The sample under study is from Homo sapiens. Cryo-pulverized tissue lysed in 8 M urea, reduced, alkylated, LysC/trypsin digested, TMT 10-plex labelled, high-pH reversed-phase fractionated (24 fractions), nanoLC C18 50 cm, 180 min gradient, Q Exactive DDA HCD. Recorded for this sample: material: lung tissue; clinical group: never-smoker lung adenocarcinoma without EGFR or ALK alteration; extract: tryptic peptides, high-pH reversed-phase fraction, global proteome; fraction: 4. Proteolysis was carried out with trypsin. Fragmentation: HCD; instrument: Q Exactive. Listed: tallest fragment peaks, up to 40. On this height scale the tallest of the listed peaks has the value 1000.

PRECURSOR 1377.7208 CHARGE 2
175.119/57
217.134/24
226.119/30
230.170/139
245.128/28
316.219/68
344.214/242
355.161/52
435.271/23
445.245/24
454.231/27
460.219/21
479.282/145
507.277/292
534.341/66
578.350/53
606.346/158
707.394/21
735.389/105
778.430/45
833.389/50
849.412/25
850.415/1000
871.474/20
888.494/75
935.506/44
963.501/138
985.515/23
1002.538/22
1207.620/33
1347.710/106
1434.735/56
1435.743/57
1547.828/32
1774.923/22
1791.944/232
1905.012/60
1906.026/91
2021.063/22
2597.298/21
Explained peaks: y1 = 175.119, PF-CO internal = 217.134, PQ internal = 226.119, cleaved tag = 230.170, PF internal = 245.128, a1 = 316.219, b1 = 344.214, PQE internal = 355.161, y3 = 435.271, PFLS internal = 445.245, PQEV internal = 454.231, PTFN internal = 460.219, a2 = 479.282, b2 = 507.277, y4 = 534.341, a3 = 578.350, b3 = 606.346, a4 = 707.394, b4 = 735.389, b5-NH3 = 833.389, b5 = 850.415, y7-NH3 = 871.474, y7 = 888.494, a6 = 935.506, b6 = 963.501, y8-NH3 = 985.515, y8 = 1002.538, b8 = 1207.620, y11 = 1347.710, y12 = 1434.735, y12 iso1 = 1435.743, y13 = 1547.828, y15-NH3 = 1774.923, y15 = 1791.944
Sequences that fit:
#1 [TMT6plex]-NYVEDIPFLSPTFNPQEVFIR	99%
Chemical formula: C127[13C]4H193N28[15N]O36 | Calculated monoisotopic mass: 2753.4268 Da | Intensity explained: 93% | Bond coverage: 14 of 20 | Protein: Lysophosphatidic acid phosphatase type 6 (ACP6, Q9NPH0) | Protein positions: 142-162 | Precursor neutral mass: 2753.427 Da | Residues the ladder does not order: P7-F8, P11-F13, P15-E17, F19-I20